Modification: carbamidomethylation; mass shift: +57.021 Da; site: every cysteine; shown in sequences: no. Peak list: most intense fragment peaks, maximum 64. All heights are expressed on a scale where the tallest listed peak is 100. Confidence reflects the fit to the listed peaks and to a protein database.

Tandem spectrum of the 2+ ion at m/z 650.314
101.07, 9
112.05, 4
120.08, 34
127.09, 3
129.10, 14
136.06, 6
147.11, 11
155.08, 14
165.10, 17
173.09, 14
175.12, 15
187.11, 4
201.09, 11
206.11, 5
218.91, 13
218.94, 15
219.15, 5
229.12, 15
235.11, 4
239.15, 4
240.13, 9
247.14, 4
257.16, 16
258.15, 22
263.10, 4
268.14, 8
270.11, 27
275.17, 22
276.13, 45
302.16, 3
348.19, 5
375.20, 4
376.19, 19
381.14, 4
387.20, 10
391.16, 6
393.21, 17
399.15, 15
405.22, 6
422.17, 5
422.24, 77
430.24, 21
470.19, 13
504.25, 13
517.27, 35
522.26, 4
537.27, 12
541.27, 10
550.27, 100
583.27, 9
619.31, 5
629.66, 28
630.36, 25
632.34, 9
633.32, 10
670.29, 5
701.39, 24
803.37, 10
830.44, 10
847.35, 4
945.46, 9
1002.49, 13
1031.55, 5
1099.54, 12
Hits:
- AEPGDEALSPASR (confidence 0.99)
Intensity explained: 39%; Bond coverage: 9 of 12; Organism: Homo sapiens; Observed mass: 1298.613 Da
Interpreted peaks: 173.09 is a2, 175.12 is y1, 201.09 is b2, 270.11 is int. PGD, 399.15 is int. EPGD, 430.24 is y4, 470.19 is b5, 517.27 is y5, 541.27 is y11-H2O++, 550.27 is y11++, 583.27 is int. PGDEAL, 630.36 is y6, 701.39 is y7, 830.44 is y8, 945.46 is y9, 1002.49 is y10, 1099.54 is y11

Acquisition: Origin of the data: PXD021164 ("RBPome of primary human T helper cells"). Taxonomy: Homo sapiens. Conditions of this sample: material: induced regulatory CD4+ T cells; treatment: UV crosslinking; extract: oligo-dT RNA interactome capture eluate, RNase treated. Peptides were generated by digestion with trypsin. Note that the data were acquired on Q Exactive HF with HCD fragmentation.